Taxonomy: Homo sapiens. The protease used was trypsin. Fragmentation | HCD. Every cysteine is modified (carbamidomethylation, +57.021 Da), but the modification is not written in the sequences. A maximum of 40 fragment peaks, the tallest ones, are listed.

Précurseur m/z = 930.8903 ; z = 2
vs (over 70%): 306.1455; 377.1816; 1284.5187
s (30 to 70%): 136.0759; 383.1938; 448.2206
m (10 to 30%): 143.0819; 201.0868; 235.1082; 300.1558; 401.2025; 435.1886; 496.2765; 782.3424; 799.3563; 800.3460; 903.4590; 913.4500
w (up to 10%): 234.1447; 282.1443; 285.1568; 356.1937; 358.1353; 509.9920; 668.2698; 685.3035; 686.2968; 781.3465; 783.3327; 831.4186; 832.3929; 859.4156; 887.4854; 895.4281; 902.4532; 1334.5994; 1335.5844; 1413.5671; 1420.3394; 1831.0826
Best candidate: [+43.0058]-VYAAEPSNADDCYQSK
Match confidence: fairly confident
Modified residues: carbamylation on the N-terminus
Chemical formula: C77H113N21O31S
Calculated mass: 1859.7632 Da
Intensity explained: 60%
Source protein: Serine racemase (SRR, Q9GZT4)
Protein positions: 206-221
Species: Homo sapiens
Measured neutral mass: 1859.766 Da
Order not fixed by the main ion series: P6-D11, C12-Q14, S15-K16
Fragment matches: {"y2 +SK": 234.1447, "y5 +CYQ": 685.3035, "y11": 1284.5187, "y12 +E": 1413.5671, "b1 +[+43.0058]-V": 143.0819, "b2 +Y": 306.1455, "b3 +A": 377.1816, "b4 +A": 448.2206, "y5-NH3": 668.2698, "internal-AE": 201.0868, "internal-YA": 235.1082, "internal-YAAE": 435.1886, "imm(Y)": 136.0759}